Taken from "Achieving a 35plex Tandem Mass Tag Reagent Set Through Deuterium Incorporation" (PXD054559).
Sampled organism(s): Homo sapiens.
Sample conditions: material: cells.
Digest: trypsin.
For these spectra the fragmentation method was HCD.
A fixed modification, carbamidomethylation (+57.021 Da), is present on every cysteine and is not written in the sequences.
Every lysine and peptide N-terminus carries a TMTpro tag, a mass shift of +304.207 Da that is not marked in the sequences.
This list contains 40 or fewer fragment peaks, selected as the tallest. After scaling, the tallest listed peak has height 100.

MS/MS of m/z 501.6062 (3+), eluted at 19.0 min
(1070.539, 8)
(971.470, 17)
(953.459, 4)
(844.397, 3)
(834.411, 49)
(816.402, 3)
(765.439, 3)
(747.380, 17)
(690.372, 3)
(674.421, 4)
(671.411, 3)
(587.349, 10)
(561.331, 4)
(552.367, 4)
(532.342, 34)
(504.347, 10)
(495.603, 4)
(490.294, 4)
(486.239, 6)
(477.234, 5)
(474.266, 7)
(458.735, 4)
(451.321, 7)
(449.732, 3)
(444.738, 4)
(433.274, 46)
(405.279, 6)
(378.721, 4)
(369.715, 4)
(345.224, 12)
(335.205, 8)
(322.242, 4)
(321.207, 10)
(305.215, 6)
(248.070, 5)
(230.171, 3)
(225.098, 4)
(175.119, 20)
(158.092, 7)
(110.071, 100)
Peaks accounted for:
175.12 y1 +R
345.22 y3 +GL
474.27 y4 +E
587.35 y5 +L
747.38 y6 +C
834.41 y7 +S
971.47 y8 +H
486.24 y8^2
1070.54 y9 +V
433.27 b1 +Q
532.34 b2 +V
335.21 b3^2 +H
378.72 b4^2 +S
458.74 b5^2 +C
158.09 y1-NH3
816.40 y7-H2O
953.46 y8-H2O
477.23 y8-H2O^2
369.72 b4-H2O^2
449.73 b5-H2O^2
405.28 a1
504.35 a2
495.60 prec-H2O^3
225.10 int. HS
248.07 int. SC
110.07 Imm-H
305.22 tag ion
Leading candidate: QVHSCLEGLR
Reliability: 99%
Alternative assignments: nothing close
Modifications: only the fixed ones
Chemical formula: C57[13C]7H108N18[15N]2O19S
Intensity explained: 87%
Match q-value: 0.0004
Protein match: Mitochondrial potassium channel (CCDC51, Q96ER9)
Residues: 312-321
Species: Homo sapiens
Order not fixed by the main ion series: G8-L9